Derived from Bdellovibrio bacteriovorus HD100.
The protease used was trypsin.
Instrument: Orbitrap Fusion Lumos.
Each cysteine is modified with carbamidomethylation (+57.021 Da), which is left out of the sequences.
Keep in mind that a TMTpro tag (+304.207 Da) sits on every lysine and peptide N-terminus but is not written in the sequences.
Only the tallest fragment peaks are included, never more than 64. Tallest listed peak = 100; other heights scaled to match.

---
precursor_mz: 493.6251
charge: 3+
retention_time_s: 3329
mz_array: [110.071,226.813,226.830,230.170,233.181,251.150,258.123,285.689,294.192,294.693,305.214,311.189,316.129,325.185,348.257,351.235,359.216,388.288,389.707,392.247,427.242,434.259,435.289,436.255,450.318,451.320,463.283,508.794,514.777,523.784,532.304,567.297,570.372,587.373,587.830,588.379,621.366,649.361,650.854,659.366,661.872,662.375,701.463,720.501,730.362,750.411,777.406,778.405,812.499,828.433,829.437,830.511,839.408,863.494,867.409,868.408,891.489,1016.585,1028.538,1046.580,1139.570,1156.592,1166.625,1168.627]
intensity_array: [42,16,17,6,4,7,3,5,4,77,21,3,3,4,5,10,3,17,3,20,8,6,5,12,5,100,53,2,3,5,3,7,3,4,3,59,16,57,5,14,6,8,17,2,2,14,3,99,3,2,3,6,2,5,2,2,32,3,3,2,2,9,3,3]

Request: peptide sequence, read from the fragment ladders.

Precursor at m/z 493.6251 and 3+, hence neutral mass 1477.853 Da.

y-ion series, C-terminus onward, starting at 19.018 (water plus a proton):
y1 451.320: +432.302 = K(+304.21)
y2 588.379: +137.059 = H
y3 701.463: +113.084 = L/I
y4 830.511: +129.048 = E
y5 1016.585: +186.074 = W
MH+ - last y ion: 462.28 = possibly A + S, or G + T, after taking off the terminal +304.21 (order not shown)

From a start of one proton (1.007), the b ions read from the N-terminal end:
b1 392.247: +391.240 = S with the terminal +304.21
b2 463.283: +71.036 = A
b3 649.361: +186.078 = W
b4 778.405: +129.044 = E
b5 891.489: +113.084 = L/I
Subtract the last b ion from the whole peptide (MH+, less water): 569.36 = possibly H + K(+304.21) (order not shown)

The match is the peptide SAWELHK. Its calculated mass is 1477.854 Da. The steps do not tell L from I, so the letters chosen there are not shown by the ladders.

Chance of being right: 0.99
Annotated peaks:
ion	m/z
immonium H	110.071
internal-LH	251.150
internal-AW	258.123
y(2)++	294.693
whole tag	305.214
internal-WE	316.129
y(3)++	351.235
b(1)	392.247
a(2)	435.289
y(1)	451.320
b(2)	463.283
y(5)++	508.794
b(6)++	514.777
y(2)-H2O	570.372
y(2)	588.379
a(3)	621.366
b(3)	649.361
y(3)	701.463
a(4)	750.411
b(4)	778.405
y(4)-H2O	812.499
y(4)	830.511
a(5)	863.494
b(5)	891.489
y(5)	1016.585